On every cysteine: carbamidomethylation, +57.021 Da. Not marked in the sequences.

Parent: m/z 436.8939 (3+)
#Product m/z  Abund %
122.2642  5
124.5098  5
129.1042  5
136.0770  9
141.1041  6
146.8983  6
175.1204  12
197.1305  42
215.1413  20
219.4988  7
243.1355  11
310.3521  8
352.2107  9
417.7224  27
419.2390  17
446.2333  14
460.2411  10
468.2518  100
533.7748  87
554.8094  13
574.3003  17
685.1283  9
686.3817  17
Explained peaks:
| m/z | ion |
|---|---|
| 175.1204 | y1 |
| 419.2390 | y3 |
| 352.2107 | y5²⁺ |
| 417.7224 | y6²⁺ |
| 468.2518 | y7²⁺ |
| 533.7748 | y8²⁺ |
| 243.1355 | b2 |
| 686.3817 | y5-NH3 |
| 215.1413 | a2 |
Hits:
- EIMTMQRPFR (confidence 99%)
Modified residues: none
Mass error: +9.2 ppm
Intensity explained: 65%
Protein match: Phospholipid scramblase 4 (PLSCR4, Q9NRQ2)
Location: 185-194
Organism: Homo sapiens
Residues whose order the peaks leave open: E1-I2, Q6-R7, P8-F9

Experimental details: Species sampled: Homo sapiens. Proteins were cut into peptides with trypsin. Dissociation method: HCD.